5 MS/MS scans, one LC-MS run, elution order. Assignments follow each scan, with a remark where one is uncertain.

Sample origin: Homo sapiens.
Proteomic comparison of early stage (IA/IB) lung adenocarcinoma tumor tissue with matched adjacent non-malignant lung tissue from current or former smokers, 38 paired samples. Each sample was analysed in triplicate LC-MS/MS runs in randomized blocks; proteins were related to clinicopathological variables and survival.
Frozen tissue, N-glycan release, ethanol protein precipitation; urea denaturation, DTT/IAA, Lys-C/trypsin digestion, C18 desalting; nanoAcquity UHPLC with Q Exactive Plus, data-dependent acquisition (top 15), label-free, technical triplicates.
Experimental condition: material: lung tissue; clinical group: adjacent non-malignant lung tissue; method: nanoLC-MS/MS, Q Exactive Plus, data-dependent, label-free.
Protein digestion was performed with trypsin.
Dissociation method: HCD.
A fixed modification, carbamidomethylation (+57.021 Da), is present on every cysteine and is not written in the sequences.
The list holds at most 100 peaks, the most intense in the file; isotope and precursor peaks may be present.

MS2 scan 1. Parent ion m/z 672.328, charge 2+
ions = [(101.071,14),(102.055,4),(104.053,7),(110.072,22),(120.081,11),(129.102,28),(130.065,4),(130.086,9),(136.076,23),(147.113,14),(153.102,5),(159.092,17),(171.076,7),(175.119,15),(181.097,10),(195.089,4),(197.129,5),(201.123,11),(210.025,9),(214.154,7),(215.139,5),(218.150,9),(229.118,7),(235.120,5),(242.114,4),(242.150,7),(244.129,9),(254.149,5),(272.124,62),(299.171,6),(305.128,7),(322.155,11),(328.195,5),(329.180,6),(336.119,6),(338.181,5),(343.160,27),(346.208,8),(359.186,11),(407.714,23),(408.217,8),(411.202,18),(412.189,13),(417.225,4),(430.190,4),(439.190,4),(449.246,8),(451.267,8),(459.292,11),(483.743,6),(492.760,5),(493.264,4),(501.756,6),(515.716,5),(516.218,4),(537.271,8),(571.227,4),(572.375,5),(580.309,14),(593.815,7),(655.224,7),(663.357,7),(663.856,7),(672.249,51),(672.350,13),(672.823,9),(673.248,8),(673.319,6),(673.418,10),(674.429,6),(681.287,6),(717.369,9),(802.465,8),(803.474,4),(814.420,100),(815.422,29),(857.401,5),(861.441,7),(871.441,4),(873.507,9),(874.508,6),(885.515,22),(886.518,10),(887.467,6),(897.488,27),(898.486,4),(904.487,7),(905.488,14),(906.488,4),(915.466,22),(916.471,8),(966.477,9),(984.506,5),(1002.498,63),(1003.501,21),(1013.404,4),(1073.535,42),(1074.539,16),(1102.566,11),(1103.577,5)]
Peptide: [Acetyl]-DIASTPHELYR
Confidence: 90%
Chemical formula: C59H90N16O20 | Explained intensity: 38%
Peaks accounted for: y6 (814.42); y8 (1002.50); y9 (1073.54); y6 M+1 (815.42); y6++ (407.71); immonium Y (136.08); y7 (915.47); immonium H (110.07); y8 M+1 (1003.50); y9 M+1 (1074.54); y1 (175.12); y4 (580.31); y5++ (359.19); y5 (717.37); y3 (451.27); y9++ (537.27); y7 M+1 (916.47); y6++ M+1 (408.22); y10++ (593.82); y8++ (501.76); y2 (338.18); immonium E (102.06)

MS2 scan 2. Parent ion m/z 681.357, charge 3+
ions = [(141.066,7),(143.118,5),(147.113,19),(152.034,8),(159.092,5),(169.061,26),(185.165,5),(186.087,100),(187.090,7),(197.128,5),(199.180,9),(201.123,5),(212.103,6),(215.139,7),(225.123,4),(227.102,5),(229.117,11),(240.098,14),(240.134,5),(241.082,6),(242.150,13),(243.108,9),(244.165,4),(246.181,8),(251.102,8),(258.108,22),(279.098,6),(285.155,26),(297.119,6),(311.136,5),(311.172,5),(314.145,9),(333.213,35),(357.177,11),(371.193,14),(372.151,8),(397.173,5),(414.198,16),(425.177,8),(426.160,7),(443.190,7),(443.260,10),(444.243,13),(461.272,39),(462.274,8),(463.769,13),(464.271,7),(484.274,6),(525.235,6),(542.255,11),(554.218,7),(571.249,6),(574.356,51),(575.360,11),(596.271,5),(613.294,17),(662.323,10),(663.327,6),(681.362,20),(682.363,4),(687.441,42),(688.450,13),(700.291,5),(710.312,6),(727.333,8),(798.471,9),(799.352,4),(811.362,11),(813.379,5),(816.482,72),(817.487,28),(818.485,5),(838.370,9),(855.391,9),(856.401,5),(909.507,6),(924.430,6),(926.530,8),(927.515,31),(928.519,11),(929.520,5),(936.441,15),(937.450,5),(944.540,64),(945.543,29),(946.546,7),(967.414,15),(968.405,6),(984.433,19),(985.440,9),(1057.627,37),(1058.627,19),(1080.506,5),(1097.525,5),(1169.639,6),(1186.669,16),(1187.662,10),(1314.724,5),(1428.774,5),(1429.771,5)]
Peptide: GQVEQANQELQELIQSVK isolated at M+1
Confidence: 90%
Chemical formula: C86H145N25O32 | Explained intensity: 81%
Peaks accounted for: b2 (186.09); y7 (816.48); y8 (944.54); y5 (574.36); y6 (687.44); y4 (461.27); y9 (1057.63); y3 (333.21); y8-NH3 (927.52); y8 M+1 (945.54); y7 M+1 (817.49); b2-NH3 (169.06); b3 (285.16); int. EQ (258.11); b9 (984.43); y9 M+1 (1058.63); y1 (147.11); b6 (613.29); y10 (1186.67); b4 (414.20); b9-NH3 (967.41); int. QEL (371.19); int. EQ-H2O (240.10); y4-NH3 (444.24); y6 M+1 (688.45); int. LQ (242.15); y8-H2O++ (463.77); b5 (542.26); int. VE (229.12); y8-NH3 M+1 (928.52); y5 M+1 (575.36); int. QVE (357.18); y4-H2O (443.26); y7-H2O (798.47); int. NQ (243.11); int. QAN (314.15); b8-NH3 (838.37); b9 M+1 (985.44); b8 (855.39); y4 M+1 (462.27); y2 (246.18); int. NQE (372.15); b7 (727.33); y8-H2O (926.53); int. EQAN (443.19); b2 M+1 (187.09); y8 M+2 (946.55); y8-H2O++ M+1 (464.27); b7-NH3 (710.31); int. LQEL (484.27); b5-NH3 (525.24); y10-NH3 (1169.64); int. VE-CO (201.12); b10-NH3 (1080.51); b8 M+1 (856.40); y12 (1428.77); b10 (1097.53); y12 M+1 (1429.77); b4-NH3 (397.17); y7 M+2 (818.49); y11 (1314.72); y8-NH3 M+2 (929.52); b6-NH3 (596.27)

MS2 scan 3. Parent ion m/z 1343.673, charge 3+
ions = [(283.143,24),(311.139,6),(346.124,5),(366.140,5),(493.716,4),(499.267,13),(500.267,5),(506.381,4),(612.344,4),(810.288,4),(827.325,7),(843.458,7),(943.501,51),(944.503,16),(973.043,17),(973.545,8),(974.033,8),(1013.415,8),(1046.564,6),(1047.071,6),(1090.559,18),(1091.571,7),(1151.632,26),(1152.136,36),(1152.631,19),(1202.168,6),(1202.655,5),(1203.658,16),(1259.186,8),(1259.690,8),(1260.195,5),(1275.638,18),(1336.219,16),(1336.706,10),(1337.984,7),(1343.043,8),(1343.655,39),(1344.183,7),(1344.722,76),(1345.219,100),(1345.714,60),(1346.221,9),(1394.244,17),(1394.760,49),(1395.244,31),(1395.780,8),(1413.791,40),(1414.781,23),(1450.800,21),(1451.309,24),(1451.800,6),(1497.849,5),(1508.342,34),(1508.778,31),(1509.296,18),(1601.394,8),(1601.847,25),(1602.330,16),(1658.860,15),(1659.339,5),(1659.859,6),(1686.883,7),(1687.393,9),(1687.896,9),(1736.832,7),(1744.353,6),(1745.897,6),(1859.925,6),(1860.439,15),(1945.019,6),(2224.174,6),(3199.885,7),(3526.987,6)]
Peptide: FYTEDGNWDLVGNNTPIFFIRDPILFPSFIHSQK isolated at M+1
Confidence: 80%
Runners-up: FYTEDGNWDLVGN[Deamidated]NTPIFFIRDPILFPSFIHSQK (confidence 5%)
A deamidated peptide is hard to tell from a heavier isotope of the unmodified one.
Peaks accounted for for the first candidate: y8 (943.50); y12 (1413.79); y19++ M+1 (1152.14); y19++ (1151.63); a2 (283.14); y25++ M+1 (1451.31); y25++ (1450.80); y19++ M+2 (1152.63); y9 (1090.56); y24++ (1394.24); y16++ (973.04); y8 M+1 (944.50); y10 (1203.66); y23-NH3++ (1336.22); y4 (499.27); y29++ M+1 (1687.39); y29++ M+2 (1687.90); b8 (1013.42); y21++ M+1 (1259.69); y16++ M+1 (973.55); y21++ (1259.19); y29++ (1686.88); y9 M+1 (1091.57); b7 (827.33); y17++ (1046.56); y25++ M+2 (1451.80); y17++ M+1 (1047.07); b2 (311.14); y20++ (1202.17); y21++ M+2 (1260.20); int. TED (346.12); y4 M+1 (500.27); b7-NH3 (810.29); y5 (612.34)

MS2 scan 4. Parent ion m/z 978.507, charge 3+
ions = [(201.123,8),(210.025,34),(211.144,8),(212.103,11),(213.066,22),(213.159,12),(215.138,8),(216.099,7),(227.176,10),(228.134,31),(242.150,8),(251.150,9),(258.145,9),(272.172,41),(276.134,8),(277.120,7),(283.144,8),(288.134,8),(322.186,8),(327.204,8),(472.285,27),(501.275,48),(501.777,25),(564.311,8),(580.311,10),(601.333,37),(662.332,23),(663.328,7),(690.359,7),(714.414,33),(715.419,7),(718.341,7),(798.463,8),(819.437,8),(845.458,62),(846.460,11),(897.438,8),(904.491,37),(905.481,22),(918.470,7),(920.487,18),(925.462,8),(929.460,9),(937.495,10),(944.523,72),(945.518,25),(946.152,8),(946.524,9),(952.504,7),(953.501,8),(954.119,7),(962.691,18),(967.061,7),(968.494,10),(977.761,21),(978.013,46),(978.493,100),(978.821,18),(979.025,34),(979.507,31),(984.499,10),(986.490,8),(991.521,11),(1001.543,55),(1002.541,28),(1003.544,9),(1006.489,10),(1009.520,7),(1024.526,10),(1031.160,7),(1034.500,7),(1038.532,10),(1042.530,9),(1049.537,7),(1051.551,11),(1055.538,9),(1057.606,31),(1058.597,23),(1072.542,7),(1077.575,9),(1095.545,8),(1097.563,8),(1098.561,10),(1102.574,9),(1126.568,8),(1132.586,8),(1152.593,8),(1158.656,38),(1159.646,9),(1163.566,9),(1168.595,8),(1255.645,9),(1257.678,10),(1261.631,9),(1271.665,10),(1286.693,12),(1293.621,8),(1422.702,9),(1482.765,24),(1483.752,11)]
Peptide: AGVVSTGLIQN[Deamidated]GDWTFQTLVMLETVPR
Confidence: 85%
Runners-up: AGVVSTGLIQ[Deamidated]NGDWTFQTLVMLETVPR (confidence 15%)
The site of the modification is ambiguous.
Chemical formula: C131H209N33O41S | Explained intensity: 29%
Peaks accounted for for the first candidate: y8 (944.52); y7 (845.46); y2 (272.17); y10 (1158.66); y5 (601.33); y6 (714.41); y9 (1057.61); b3 (228.13); y4 (472.29); y8 M+1 (945.52); y11 (1286.69); y7 M+1 (846.46); b12 (1098.56); b11-NH3 (1024.53); y8 M+2 (946.52); b4 (327.20); b9 (798.46); y15++ (918.47); y6 M+1 (715.42)

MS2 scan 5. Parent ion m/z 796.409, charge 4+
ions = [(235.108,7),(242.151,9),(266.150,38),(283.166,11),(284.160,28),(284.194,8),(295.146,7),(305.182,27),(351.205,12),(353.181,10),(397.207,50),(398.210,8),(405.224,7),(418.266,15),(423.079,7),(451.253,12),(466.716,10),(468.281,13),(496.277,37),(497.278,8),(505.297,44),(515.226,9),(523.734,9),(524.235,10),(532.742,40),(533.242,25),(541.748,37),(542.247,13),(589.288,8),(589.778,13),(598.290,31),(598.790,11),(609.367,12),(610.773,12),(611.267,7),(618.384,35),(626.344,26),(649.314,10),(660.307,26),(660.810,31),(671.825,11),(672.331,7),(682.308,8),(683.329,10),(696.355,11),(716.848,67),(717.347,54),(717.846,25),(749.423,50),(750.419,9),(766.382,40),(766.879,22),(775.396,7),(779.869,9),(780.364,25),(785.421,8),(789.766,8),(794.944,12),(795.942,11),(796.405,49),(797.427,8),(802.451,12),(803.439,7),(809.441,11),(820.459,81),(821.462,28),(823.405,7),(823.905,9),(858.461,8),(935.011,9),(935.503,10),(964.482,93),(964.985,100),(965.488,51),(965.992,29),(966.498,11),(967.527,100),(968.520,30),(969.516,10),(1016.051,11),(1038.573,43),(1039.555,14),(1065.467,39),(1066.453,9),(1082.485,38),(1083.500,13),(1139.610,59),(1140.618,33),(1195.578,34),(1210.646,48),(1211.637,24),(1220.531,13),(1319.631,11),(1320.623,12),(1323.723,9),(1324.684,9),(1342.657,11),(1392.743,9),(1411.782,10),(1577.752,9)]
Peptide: QLAHQSN[Deamidated]STNIFFSPVSIATAFAMLSLGTK
Confidence: 45%
Runners-up: Q[Deamidated]LAHQSNSTNIFFSPVSIATAFAMLSLGTK (confidence 30%); QLAHQ[Deamidated]SNSTNIFFSPVSIATAFAMLSLGTK (confidence 15%); QLAHQSNSTN[Deamidated]IFFSPVSIATAFAMLSLGTK (confidence 5%)
The site of the modification is ambiguous.
Peaks accounted for for the first candidate: y9 (967.53); y8 (820.46); y11 (1139.61); y7 (749.42); y12 (1210.65); y5 (505.30); y10 (1038.57); b10-H2O++ (532.74); b10-NH3 (1065.47); b10 (1082.49); int. SPV-H2O (266.15); b10++ (541.75); y6 (618.38); b11 (1195.58); y11 M+1 (1140.62); b11++ (598.29); int. SPV (284.16); y8 M+1 (821.46); y3 (305.18); b7 (780.36); b10-H2O++ M+1 (533.24); y4 (418.27); b11-NH3++ (589.78); int. PVSIA (468.28); b10++ M+1 (542.25); y8-H2O (802.45); b12 (1342.66); b12++ (671.83); b11++ M+1 (598.79); y13 (1323.72); y14-H2O (1392.74); b2 (242.15); b14-H2O++ (779.87); b11-H2O++ (589.29); b12++ M+1 (672.33); y8-NH3 (803.44); int. FF (295.15); int. FS (235.11)